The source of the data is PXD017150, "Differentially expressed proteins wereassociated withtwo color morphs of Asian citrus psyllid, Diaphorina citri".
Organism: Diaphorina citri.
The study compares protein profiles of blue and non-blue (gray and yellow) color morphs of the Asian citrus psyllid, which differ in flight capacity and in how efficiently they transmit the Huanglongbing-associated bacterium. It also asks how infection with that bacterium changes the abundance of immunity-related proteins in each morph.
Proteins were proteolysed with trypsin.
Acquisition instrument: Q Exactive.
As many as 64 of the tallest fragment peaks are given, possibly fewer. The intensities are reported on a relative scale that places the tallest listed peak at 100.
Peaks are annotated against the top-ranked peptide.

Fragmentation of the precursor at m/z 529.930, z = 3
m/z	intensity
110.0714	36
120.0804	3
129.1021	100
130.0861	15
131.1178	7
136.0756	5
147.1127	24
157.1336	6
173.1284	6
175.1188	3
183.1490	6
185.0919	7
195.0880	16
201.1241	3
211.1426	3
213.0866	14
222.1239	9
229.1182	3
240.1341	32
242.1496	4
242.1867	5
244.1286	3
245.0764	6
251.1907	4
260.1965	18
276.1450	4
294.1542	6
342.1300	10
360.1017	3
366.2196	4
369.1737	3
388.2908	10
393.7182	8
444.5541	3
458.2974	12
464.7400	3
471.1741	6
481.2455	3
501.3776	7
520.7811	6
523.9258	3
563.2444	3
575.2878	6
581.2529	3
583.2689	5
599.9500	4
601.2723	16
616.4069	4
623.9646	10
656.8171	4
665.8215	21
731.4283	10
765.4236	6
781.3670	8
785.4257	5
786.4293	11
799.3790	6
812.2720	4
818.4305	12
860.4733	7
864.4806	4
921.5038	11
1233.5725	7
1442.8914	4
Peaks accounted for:
147.1127 y1 +K
260.1965 y2 +L
388.2908 y3 +K
501.3776 y4 +I
251.1907 y4^2
616.4069 y5 +D
731.4283 y6 +D
366.2196 y6^2
860.4733 y7 +E
1233.5725 y10 +DEE
665.8215 y11^2 +P
129.1021 y1-H2O
130.0861 y1-NH3
242.1867 y2-H2O
656.8171 y11-H2O^2
240.1341 b2-H2O
581.2529 b5-H2O
523.9258 precursor-H2O^3
342.1300 internal PDE
360.1017 internal EDD
471.1741 internal PDEE
Candidate: EKPDEEEDDIKLK (very strong, 99%)
Modifications: none; Chemical formula: C67H110N16O28; Monoisotopic mass: 1586.7675 Da; Matched intensity: 49%; Species: Diaphorina citri; Measured neutral mass: 1586.768 Da; Order not fixed by the main ion series: E1-K2, D4-E6
Probable second peptide in the scan: HGVSGYPTLK/2 at m/z 529.78, with b2 195.0880, b3 294.1542, y4 458.2974, b6 601.2723, y8 864.4806, y9 921.5038